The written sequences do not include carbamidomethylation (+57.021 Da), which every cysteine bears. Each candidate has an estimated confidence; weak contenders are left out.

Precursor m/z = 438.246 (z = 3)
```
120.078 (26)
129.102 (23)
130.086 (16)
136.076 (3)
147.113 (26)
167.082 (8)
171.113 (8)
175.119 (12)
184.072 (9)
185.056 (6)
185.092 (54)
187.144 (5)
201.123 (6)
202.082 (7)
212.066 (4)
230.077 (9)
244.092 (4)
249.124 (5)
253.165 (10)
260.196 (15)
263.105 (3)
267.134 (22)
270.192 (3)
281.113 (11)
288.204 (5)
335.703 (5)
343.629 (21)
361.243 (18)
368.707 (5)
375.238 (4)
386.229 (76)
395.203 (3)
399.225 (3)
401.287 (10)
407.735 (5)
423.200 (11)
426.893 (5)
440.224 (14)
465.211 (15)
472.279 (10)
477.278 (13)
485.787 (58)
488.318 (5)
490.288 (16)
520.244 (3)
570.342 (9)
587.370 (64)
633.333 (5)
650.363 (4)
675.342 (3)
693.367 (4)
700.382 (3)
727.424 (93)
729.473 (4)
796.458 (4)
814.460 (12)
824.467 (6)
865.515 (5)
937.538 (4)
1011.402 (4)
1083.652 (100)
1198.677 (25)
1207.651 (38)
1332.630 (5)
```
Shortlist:
1. NDIRPLNETLK, firm
Molecular formula: C56H97N17O19 | Share of listed intensity explained: 37% | From protein: P-type Ca(2+) transporter (PF3D7_0106300, Q76NN8) | Location: 733-743 | Species: Plasmodium falciparum | Observed mass: 1311.716 Da | Order not fixed by the main ion series: P5-N7
Ions assigned: 129.102 (y1-18); 130.086 (y1-17); 147.113 (y1); 202.082 (a2); 212.066 (b2-18); 230.077 (b2); 260.196 (y2); 361.243 (y3); 399.225 (y7-17(2+)); 407.735 (y7(2+)); 472.279 (y4-18); 477.278 (y8-17(2+)); 485.787 (y8(2+)); 490.288 (y4); 700.382 (y6-17); 796.458 (y7-18); 814.460 (y7); 1083.652 (y9); 1198.677 (y10)

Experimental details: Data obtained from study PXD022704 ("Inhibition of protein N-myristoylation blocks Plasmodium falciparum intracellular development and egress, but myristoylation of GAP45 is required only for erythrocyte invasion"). Species sampled: Plasmodium falciparum 3D7. Conditions of this sample: strain: 3D7; material: schizont-stage parasites (saponin-lysed infected erythrocytes); treatment: vehicle (DMSO); time: 11 hours labelling, 34 to 45 hours post-invasion; medium: RPMI 1640 with Albumax II; extract: YnMyr-labelled proteins, neutravidin enriched. The proteins were cleaved with trypsin. Acquisition instrument: Q Exactive.